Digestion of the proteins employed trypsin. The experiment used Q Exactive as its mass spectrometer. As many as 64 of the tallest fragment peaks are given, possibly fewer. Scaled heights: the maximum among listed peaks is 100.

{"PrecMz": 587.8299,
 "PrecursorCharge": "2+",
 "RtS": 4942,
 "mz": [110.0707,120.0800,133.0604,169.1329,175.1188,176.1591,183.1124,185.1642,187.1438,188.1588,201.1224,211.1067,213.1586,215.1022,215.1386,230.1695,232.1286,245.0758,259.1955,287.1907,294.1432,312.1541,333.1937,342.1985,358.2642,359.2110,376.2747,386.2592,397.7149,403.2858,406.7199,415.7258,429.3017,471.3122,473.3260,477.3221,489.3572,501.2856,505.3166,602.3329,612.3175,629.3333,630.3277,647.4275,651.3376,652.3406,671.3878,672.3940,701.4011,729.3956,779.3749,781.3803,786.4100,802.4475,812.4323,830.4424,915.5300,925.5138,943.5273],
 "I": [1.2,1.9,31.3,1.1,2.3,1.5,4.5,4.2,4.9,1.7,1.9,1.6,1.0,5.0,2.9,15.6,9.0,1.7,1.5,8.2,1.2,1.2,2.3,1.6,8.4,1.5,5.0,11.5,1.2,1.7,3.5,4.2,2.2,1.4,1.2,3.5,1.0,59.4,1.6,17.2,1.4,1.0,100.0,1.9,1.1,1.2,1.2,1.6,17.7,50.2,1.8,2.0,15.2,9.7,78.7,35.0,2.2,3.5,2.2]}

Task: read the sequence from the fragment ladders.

The 2+ precursor ion, m/z 587.8299, has neutral mass 1173.645 Da.

Series: b; read from: N-terminus; start: a proton (1.007):
b1 287.1907: +286.1834 = G with the terminal +229.16
b2 386.2592: +99.0685 = V
b3 501.2856: +115.0264 = D
b4 630.3277: +129.0421 = E
b5 729.3956: +99.0679 = V
b6 830.4424: +101.0468 = T
b7 943.5273: +113.0849 = L/I
The last b ion falls 213.11 short of MH+ minus water, which corresponds to possibly G + R, or N + V

From these steps alone: (tmt)-GVDEVTL<gap 213.11>. I and L are not distinguished.

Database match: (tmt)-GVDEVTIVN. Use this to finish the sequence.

The gap of 213.11 is VN, calculated 213.111.
Total: 1173.644 Da calculated, 1173.645 Da from the precursor.

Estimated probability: 99%
Ions assigned: y1 (133.0604), VT-H2O internal (183.1124), IV-CO internal (185.1642), TI-CO internal (187.1438), VT internal (201.1224), IV internal (213.1586), y2-NH3 (215.1022), TI internal (215.1386), intact tag (230.1695), y2 (232.1286), DE internal (245.0758), a1 (259.1955), b1 (287.1907), a2 (358.2642), b2 (386.2592), b3 (501.2856), a4 (602.3329), b4-H2O (612.3175), b4 (630.3277), a5 (701.4011), b5 (729.3956), a6 (802.4475), b6-H2O (812.4323), b6 (830.4424), a7 (915.5300), b7-H2O (925.5138), b7 (943.5273)